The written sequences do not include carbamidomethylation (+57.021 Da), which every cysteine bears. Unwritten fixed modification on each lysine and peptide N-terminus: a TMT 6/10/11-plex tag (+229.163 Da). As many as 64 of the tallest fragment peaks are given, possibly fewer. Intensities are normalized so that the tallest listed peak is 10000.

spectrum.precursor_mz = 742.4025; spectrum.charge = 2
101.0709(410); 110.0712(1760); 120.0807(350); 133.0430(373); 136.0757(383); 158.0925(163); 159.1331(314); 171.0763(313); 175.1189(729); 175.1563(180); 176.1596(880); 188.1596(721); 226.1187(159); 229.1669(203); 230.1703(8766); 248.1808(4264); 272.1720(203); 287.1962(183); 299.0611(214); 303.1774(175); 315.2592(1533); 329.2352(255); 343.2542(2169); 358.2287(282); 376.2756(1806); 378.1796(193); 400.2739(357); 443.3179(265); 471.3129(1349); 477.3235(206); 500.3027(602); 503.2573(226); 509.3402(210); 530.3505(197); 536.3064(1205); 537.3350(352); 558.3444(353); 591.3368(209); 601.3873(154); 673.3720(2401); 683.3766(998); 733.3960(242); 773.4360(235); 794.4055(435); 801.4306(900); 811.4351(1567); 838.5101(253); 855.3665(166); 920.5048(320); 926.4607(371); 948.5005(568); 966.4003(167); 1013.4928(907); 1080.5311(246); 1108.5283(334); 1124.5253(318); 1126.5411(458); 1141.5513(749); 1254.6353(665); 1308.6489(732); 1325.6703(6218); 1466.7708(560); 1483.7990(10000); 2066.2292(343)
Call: LQSDQFCK 0.99
Elemental formula: C59[13C]8H108N14[15N]2O19S; Bond coverage: 7 of 7; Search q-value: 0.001; Observed mass: 1482.790 Da
Fragment matches: 101.0709 (immonium Q) | 120.0807 (immonium F) | 133.0430 (immonium C(cam)) | 230.1703 (intact tag) | 315.2592 (a1) | 343.2542 (b1) | 376.2756 (y1) | 443.3179 (a2) | 471.3129 (b2) | 530.3505 (a3) | 536.3064 (y2) | 558.3444 (b3) | 673.3720 (b4) | 683.3766 (y3) | 733.3960 (parent-H2O^2) | 773.4360 (a5) | 794.4055 (y4-NH3) | 801.4306 (b5) | 811.4351 (y4) | 920.5048 (a6) | 926.4607 (y5) | 948.5005 (b6) | 1013.4928 (y6) | 1080.5311 (a7) | 1108.5283 (b7) | 1124.5253 (y7-NH3) | 1141.5513 (y7) | 1483.7990 (parent)

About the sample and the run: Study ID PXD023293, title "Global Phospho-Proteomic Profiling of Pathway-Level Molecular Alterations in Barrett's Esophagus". The sample material stems from Homo sapiens. Experimental condition: material: esophageal biopsy; multiplexed: Barrett's esophagus, paired adjacent normal and non-Barrett's control biopsies. Digestion: trypsin. Recorded on Q Exactive HF-X. Note that fragments of known charge are reported as if singly charged.